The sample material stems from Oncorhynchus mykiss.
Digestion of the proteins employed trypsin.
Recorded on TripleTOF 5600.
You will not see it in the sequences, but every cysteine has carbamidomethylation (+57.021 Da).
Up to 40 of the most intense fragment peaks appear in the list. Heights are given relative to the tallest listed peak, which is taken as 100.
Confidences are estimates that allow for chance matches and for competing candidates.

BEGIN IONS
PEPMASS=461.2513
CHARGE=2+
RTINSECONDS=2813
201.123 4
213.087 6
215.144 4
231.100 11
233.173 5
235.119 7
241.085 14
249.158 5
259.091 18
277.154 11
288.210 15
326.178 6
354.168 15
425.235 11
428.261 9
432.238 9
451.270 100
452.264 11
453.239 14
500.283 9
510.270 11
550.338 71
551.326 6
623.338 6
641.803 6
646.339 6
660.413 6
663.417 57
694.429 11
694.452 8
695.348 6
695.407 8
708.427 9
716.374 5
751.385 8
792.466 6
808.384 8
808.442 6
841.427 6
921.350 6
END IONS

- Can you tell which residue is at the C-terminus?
  Arginine, written R.

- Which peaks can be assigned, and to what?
  y3 +YLR 451.270, y4 +V 550.338, y5 +L 663.417, y6 +E 792.466, b2 +EE 259.091, b2-H2O 241.085, b3-H2O 354.168, b4-H2O 453.239, a2 231.100, internal YL 277.154

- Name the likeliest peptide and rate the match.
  {"EELVYLR": 0.90}

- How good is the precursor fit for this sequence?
  The mass error is -9.4 ppm, as the calculated m/z is 461.2556.

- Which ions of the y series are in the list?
  y3, y4, y5 and y6.